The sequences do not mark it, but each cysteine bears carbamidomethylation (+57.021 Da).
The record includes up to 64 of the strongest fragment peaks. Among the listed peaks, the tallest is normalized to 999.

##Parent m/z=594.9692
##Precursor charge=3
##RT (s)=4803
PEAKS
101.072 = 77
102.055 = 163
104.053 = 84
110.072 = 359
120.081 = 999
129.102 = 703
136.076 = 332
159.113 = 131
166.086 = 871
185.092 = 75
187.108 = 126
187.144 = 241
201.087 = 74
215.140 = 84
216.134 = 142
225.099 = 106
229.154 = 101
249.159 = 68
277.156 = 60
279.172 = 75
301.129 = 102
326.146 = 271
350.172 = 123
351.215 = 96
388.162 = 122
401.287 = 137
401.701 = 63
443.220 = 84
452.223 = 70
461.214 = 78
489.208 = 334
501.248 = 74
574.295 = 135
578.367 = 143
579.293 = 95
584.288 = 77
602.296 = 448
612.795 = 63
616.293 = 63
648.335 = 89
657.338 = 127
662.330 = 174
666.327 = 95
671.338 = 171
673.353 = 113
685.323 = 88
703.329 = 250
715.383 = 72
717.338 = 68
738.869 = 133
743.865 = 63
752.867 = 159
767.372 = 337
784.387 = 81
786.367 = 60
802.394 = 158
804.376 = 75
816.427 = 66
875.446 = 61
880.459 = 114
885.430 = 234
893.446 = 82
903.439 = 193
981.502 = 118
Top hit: VSKTGEAETITSHYLF
Match confidence: confident
Could also be: -
Molecular formula: C80H123N19O27
Theoretical neutral mass: 1781.8836 Da
Mass error: +1.2 ppm
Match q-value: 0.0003
Species: Homo sapiens
Precursor neutral mass: 1781.886 Da
Cleavage: one end was not made by the enzyme
Explained peaks:
ion	m/z
Imm-E	102.055
Imm-H	110.072
Imm-F	120.081
Imm-Y	136.076
a2	159.113
y1	166.086
b2	187.108
int(TI-CO)	187.144
int(EA)	201.087
int(TI)	215.140
int(SK)	216.134
int(SH)	225.099
int(YL-CO)	249.159
int(YL)	277.156
y2	279.172
int(HY)	301.129
int(TSH)	326.146
int(SHY)	388.162
b8++	401.701
b9-H2O++	443.220
b9++	452.223
int(TSHY)	489.208
int(SHYL)	501.248
y4	579.293
b13-H2O++	662.330
y5	666.327
b13++	671.338
b7	673.353
b14-H2O++	743.865
b14++	752.867
y6	767.372
b8-H2O	784.387
b8	802.394
a9	875.446
y7	880.459
b9-H2O	885.430
b9	903.439
y8	981.502

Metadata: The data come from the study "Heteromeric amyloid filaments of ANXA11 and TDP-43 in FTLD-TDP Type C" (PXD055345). The biological material was derived from Homo sapiens. Sample conditions: material: prefrontal cortex, sarkosyl-insoluble filament extract; clinical group: FTLD-TDP type C; extract: sarkosyl-insoluble, chymotrypsin digest; fraction: 3. Protein digestion was performed with chymotrypsin. Fragmentation was carried out by HCD, with Q Exactive Plus as the instrument.